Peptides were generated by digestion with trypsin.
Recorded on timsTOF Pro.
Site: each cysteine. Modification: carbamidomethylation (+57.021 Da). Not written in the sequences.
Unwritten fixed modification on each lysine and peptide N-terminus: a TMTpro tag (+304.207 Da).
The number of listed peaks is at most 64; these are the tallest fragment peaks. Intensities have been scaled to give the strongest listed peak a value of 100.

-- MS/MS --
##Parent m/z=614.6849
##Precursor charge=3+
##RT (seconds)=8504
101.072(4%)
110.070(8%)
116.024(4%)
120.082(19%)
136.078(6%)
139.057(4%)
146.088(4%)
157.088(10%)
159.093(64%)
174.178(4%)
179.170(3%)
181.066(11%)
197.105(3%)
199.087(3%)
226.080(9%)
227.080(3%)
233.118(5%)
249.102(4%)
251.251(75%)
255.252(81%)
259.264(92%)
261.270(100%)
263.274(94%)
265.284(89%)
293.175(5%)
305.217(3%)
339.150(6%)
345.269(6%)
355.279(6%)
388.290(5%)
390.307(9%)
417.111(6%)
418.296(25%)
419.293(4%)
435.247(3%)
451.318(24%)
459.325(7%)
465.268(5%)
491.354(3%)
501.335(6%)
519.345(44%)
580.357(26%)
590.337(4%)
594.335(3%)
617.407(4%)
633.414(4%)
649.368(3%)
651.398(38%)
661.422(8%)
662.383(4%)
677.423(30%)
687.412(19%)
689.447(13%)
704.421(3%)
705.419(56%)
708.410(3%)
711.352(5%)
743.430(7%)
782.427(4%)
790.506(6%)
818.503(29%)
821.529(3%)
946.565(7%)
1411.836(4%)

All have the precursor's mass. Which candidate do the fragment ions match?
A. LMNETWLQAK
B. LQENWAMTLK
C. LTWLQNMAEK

Candidate C: LTWLQNMAEK. Matched ions (b and y): 3 for A, 2 for B and 9 for C.

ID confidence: 0.99
Peak assignments: Imm-W 159.093, b3 705.419, b2 519.345, y3 651.398, a3 677.423, b4 818.503, y2 580.357, b1 418.296, y1 451.318, b3-H2O 687.412, a1 390.307, b5 946.565, b2-H2O 501.335, a4 790.506, y4 782.427, a2 491.354